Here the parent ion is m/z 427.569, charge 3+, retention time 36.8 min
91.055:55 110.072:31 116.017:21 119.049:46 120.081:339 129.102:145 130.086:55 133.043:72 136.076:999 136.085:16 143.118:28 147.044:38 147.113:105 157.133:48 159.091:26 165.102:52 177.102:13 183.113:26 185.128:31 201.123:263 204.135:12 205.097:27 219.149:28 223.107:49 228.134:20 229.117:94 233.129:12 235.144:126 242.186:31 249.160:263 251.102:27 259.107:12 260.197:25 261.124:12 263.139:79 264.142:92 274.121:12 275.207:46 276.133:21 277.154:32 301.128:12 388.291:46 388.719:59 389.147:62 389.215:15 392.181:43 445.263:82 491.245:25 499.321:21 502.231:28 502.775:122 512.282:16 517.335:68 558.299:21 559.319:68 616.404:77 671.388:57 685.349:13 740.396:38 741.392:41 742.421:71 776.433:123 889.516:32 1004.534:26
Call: YLDLC(+57.02)VELKK
P(correct): 0.99
Theoretical neutral mass: 1279.6846 Da
Share of listed intensity explained: 65%
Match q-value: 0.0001
Source protein: Eukaryotic translation initiation factor 3 subunit A (PSYICH_LOCUS3804, A0A9P0CN51)
Residues: 56-65
Species: Psylliodes chrysocephalus
Neutral mass: 1279.685 Da
Order taken from the database: none
Fragment assignments:
91.055 55 n/a
110.072 31 n/a
116.017 21 n/a
119.049 46 n/a
120.081 339 n/a
129.102 145 y1-H2O
130.086 55 y1-NH3
133.043 72 imm. C(cam)
136.076 999 imm. Y
136.085 16 n/a
143.118 28 n/a
147.044 38 n/a
147.113 105 y1
157.133 48 n/a
159.091 26 n/a
165.102 52 n/a
177.102 13 n/a
183.113 26 n/a
185.128 31 n/a
201.123 263 internal LD-CO
204.135 12 n/a
205.097 27 n/a
219.149 28 n/a
223.107 49 n/a
228.134 20 n/a
229.117 94 internal LD
233.129 12 n/a
235.144 126 n/a
242.186 31 internal LK
249.160 263 a2
251.102 27 n/a
259.107 12 n/a
260.197 25 n/a
261.124 12 n/a
263.139 79 n/a
264.142 92 n/a
274.121 12 internal LC(+57.02)
275.207 46 y2
276.133 21 n/a
277.154 32 b2
301.128 12 n/a
388.291 46 y3
388.719 59 y6++
389.147 62 internal DLC(+57.02)
389.215 15 n/a
392.181 43 b3
445.263 82 y7++
491.245 25 n/a
499.321 21 y4-H2O
502.231 28 internal LDLC(+57.02)
502.775 122 y8++
512.282 16 n/a
517.335 68 y4
558.299 21 n/a
559.319 68 y9++
616.404 77 y5
671.388 57 n/a
685.349 13 n/a
740.396 38 n/a
741.392 41 n/a
742.421 71 n/a
776.433 123 y6
889.516 32 y7
1004.534 26 y8

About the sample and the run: The sample was taken from Psylliodes chrysocephalus. The sample: material: whole body, adult females (pool of 4). Proteolysis was carried out with trypsin. Instrument = Q Exactive; fragmentation = HCD.